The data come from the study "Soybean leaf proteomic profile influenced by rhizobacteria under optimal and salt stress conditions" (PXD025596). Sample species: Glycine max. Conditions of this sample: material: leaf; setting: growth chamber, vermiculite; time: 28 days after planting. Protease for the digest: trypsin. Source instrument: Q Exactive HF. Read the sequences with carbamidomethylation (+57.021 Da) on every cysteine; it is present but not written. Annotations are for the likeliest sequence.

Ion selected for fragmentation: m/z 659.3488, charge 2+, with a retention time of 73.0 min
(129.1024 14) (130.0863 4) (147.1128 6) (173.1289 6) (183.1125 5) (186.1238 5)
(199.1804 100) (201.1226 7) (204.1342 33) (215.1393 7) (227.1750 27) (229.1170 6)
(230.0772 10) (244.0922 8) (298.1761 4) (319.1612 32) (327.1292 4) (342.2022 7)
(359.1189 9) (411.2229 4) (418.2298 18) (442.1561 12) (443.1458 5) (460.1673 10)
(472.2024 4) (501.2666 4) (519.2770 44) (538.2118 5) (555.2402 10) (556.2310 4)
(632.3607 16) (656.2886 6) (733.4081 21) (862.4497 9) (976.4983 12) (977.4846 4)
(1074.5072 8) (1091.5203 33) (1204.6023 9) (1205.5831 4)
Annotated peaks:
y1	147.1128
y2	204.1342
y3	319.1612
y4	418.2298
y5	519.2770
y6	632.3607
y7	733.4081
y8	862.4497
y9	976.4983
y10	1091.5203
y11	1204.6023
b2	227.1750
b3	342.2022
y1-H2O	129.1024
y1-NH3	130.0863
y2-H2O	186.1238
y5-H2O	501.2666
a2	199.1804
internal TV-CO	173.1289
internal TV-H2O	183.1125
internal TV	201.1226
internal TI	215.1393
internal LD	229.1170
internal DN	230.0772
internal NE	244.0922
internal DNE	359.1189
internal DNET	460.1673
internal LDNE	472.2024
Best hit: ILDNETITVDGK
Probability correct: 0.99
Mods: none; Calculated monoisotopic mass: 1316.6824 Da; Error: +0.5 ppm; Share of listed intensity explained: 87%; Bonds covered: 11 of 11; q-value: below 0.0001; Order not shown by the fragments: none